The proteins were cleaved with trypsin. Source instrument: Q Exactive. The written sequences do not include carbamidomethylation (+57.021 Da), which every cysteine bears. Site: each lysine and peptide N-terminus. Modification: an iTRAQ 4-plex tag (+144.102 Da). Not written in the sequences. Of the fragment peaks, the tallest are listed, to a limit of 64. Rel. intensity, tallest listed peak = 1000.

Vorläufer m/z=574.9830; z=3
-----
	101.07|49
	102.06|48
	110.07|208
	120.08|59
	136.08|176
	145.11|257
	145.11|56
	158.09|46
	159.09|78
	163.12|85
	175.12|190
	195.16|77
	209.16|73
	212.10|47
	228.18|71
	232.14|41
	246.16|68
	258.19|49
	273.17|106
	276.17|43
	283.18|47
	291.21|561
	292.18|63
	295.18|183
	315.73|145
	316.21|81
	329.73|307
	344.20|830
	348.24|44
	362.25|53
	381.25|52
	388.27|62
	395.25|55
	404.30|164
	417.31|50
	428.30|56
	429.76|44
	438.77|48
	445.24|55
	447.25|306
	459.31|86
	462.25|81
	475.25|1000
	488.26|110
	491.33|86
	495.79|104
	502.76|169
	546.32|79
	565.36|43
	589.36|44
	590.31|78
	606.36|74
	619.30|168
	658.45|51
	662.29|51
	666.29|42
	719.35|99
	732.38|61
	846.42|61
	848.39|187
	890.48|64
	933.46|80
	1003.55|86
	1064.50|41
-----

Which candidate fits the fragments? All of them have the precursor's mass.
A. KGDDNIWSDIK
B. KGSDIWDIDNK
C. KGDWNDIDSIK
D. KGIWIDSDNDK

The peptide is KGDWNDIDSIK (C). Matched b and y ions stand at 7 for A, 3 for B, 10 for C and 3 for D.

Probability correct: 0.98
Peak assignments: tag ion at 145.11, Imm-W at 159.09, b1++ at 209.16, y1+ at 291.21, b3++ at 295.18, y2+ at 404.30, b1+ at 417.31, b5++ at 445.24, y3+ at 491.33, b6++ at 502.76, b3+ at 589.36, y4+ at 606.36
Further peaks fit a co-eluting peptide: KIQMSNLMNQAR [z=3] - y1+ at 175.12, y2+ at 246.16, y4+ at 488.26, y5+ at 619.30, b3+ at 658.45, y6+ at 732.38, y7+ at 846.42, y8+ at 933.46, y9+ at 1064.50